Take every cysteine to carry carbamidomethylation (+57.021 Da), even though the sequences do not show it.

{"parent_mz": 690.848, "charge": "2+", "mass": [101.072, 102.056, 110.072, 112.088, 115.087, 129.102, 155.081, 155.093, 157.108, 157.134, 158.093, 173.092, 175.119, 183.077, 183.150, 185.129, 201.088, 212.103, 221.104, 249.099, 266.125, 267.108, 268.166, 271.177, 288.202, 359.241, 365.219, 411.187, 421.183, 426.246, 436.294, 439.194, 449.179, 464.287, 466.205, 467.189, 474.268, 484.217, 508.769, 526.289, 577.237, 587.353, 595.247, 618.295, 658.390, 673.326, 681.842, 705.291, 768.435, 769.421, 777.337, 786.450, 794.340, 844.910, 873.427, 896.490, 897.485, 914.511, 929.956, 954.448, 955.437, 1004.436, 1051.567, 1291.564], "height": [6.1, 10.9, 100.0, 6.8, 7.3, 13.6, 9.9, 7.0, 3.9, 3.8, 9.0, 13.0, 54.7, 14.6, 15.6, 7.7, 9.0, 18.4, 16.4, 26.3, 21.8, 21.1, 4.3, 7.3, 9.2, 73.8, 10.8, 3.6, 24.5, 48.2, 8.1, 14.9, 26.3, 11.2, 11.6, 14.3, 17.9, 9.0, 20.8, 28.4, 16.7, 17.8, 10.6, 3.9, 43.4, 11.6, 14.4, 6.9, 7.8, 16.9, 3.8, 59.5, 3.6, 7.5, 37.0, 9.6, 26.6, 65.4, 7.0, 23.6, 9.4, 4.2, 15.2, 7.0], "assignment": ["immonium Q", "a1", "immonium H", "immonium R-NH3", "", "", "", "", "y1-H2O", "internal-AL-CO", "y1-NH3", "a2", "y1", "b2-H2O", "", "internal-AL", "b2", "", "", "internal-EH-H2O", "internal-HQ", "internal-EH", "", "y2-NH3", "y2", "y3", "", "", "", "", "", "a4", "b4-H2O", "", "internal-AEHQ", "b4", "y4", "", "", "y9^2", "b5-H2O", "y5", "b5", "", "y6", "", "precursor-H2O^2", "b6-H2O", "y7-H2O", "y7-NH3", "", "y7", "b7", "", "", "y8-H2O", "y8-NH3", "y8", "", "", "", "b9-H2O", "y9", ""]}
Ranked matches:
1. EAEHQQALDALR - 0.99
Modified residues: none
Monoisotopic mass: 1379.6793 Da
Backbone bonds with an ion: 10 of 11
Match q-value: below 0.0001
Measured neutral mass: 1379.681 Da
Order not fixed by the main ion series: E1-A2

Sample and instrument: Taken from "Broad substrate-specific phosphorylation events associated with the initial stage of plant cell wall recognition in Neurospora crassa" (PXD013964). Organism: Neurospora crassa. Experimental condition: strain: FGSC 2489; genotype: wild type; medium: Vogel's salts, pre-grown on 2% sucrose; treatment: D-xylose; dose: 2 mM; time: 2 minute. Enzyme used for proteolysis: trypsin. Instrument: Q Exactive.